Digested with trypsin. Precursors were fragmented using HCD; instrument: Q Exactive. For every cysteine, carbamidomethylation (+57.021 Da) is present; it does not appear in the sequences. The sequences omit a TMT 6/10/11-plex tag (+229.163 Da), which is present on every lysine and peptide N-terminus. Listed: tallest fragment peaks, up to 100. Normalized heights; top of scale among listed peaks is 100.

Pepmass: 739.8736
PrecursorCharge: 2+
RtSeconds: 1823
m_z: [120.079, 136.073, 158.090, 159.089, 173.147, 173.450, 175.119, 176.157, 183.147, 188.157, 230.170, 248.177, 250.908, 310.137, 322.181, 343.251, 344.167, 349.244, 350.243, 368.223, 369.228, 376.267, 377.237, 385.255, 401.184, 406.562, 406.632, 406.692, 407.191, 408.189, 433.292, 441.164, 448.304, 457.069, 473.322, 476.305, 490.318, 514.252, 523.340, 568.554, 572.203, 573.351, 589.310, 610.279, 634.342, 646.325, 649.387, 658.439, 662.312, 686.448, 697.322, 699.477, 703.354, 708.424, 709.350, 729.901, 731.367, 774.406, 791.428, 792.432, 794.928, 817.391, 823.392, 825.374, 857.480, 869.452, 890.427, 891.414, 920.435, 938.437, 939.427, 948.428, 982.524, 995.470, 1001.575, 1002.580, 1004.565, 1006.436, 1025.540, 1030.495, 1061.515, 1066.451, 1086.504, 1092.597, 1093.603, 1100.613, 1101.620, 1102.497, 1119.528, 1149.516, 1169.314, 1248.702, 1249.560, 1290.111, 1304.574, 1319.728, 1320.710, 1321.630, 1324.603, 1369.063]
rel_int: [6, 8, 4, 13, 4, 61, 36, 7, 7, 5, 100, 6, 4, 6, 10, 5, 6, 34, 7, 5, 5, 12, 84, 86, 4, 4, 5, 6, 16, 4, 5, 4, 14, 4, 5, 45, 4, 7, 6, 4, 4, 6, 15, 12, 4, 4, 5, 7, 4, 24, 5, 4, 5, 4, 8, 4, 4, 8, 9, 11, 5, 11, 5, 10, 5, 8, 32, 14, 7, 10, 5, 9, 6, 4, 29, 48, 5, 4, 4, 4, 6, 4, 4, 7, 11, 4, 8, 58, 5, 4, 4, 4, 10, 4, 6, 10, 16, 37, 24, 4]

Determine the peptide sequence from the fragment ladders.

For precursor m/z 739.8736 and charge 2+: neutral mass 1477.733 Da.

y ladder, read from the C-terminal end, beginning with water plus a proton (19.018):
y1 175.119: +156.101 = R
y? 890.427: +715.308 = a gap of unknown composition
y? 1102.497: +212.070 = a gap that fits D + P (order open)
Final y -> MH+: 376.24 = F with the terminal +229.16

b fragments, read from the N-terminus, starting with one proton (1.007):
b1 377.237: +376.230 = F with the terminal +229.16
b3 589.310: +212.073 = a gap that fits D + P (order open)
b4 703.354: +114.044 = N
b5 817.391: +114.037 = N
b6 948.428: +131.037 = M
b7 1061.515: +113.087 = L/I
From the end of the b ladder to the whole peptide (MH+, less water): 399.21 = a gap of unknown composition

Between the cleavages of b 1061.515 and y 175.119, by the precursor mass: 243.11 = a gap that fits G + W, or R + S (order open)

The steps fix F<gap 212.073>NNML<gap 243.11>R, where a mass stands for residues that they leave open. Leu and Ile weigh the same, so both are written L.

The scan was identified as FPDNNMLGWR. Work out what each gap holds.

PD weighs 212.080, for the gap of 212.073.
GW weighs 243.101, for the gap of 243.11.
Peptide mass: 1477.734 Da (calculated).

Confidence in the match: firm
Fragment annotation:
120.079,imm. F
158.090,y1-17
159.089,imm. W
175.119,y1
230.170,whole tag
344.167,y2-17
349.244,a1
377.237,b1
401.184,y3-17
441.164,internal-PDNN
572.203,internal-PDNNM
589.310,b3
703.354,b4
731.367,parent-17(2+)
817.391,b5
890.427,y7
920.435,a6
948.428,b6
1061.515,b7
1102.497,y9